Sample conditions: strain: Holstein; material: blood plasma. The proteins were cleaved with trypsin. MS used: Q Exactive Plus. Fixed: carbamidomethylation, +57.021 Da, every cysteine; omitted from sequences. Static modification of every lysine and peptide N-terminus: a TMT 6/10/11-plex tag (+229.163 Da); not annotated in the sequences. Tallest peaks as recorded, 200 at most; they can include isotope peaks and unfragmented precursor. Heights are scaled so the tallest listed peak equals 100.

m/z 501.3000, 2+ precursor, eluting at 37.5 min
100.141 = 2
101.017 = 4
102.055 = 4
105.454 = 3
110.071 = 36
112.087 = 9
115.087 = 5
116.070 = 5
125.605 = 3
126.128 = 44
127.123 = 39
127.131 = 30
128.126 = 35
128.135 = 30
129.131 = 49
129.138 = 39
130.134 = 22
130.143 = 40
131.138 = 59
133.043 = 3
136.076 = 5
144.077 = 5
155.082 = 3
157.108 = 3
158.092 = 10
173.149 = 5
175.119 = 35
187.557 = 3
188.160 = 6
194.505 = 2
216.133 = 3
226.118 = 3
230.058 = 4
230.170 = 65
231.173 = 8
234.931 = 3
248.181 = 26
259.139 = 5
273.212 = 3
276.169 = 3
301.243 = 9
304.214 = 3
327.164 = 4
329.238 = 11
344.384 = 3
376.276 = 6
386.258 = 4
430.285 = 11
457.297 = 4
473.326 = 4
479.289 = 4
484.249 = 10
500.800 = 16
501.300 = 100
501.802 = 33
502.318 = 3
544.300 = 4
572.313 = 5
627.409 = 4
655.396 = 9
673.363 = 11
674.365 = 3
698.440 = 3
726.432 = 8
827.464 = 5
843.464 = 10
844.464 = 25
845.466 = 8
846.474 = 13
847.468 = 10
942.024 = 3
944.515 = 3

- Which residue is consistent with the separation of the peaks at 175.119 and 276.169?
  With a residue mass of 101.048, threonine (T) matches the gap of 101.050.

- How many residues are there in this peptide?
  8 residues in total.

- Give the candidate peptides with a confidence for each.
  VTAPGATR 0.98

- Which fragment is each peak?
  175.119 = y1, 276.169 = y2, 572.313 = y6, 673.363 = y7, 329.238 = b1, 430.285 = b2, 655.396 = b5, 726.432 = b6, 157.108 = y1-H2O, 158.092 = y1-NH3, 259.139 = y2-NH3, 484.249 = y5-NH3, 301.243 = a1, 473.326 = a3, 698.440 = a6, 501.300 = precursor++, 226.118 = int. APG, 327.164 = int. TAPG, 112.087 = immonium R-NH3, 230.170 = cleaved tag, 126.128 = reporter, 127.123 = reporter, 127.131 = reporter, 128.126 = reporter, 128.135 = reporter, 129.131 = reporter, 129.138 = reporter, 130.134 = reporter, 130.143 = reporter, 131.138 = reporter, 231.173 = cleaved tag isotope, 501.802 = precursor++ isotope, 674.365 = y7 isotope

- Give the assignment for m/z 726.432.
  Assignment for m/z 726.432: b6, i.e. the first 6 residues (VTAPGA), charge 1+.

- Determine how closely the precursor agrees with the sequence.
  The calculated m/z comes out at 501.3007, for an error of -1.4 ppm.

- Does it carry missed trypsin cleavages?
  Missed cleavages: none.

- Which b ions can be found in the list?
  b1, b2, b5 and b6.